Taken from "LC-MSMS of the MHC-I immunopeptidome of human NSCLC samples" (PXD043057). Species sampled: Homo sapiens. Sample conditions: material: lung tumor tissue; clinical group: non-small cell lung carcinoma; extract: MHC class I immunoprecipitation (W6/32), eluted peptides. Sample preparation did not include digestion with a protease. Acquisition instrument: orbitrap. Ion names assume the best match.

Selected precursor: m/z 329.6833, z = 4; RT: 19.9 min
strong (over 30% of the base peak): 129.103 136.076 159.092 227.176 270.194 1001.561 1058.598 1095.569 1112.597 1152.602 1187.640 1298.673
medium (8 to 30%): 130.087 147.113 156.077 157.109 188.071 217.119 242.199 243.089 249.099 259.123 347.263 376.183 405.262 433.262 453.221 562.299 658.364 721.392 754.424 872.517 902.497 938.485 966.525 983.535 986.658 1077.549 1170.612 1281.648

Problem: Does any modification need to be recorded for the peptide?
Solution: No modifications to list.

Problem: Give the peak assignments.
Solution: 147.113 y1 +K | 376.183 y3 +ND | 754.424 y6 +HIK | 270.194 b2 +RL | 433.262 b3 +Y | 562.299 b4 +E | 129.103 y1-18 | 130.087 y1-17 | 242.199 a2 | 405.262 a3 | 658.364 parent^2 | 136.076 imm. Y

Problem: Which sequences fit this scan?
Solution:
1) RLYEHIKNDK	99%

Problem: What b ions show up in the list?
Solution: b2, b3 and b4.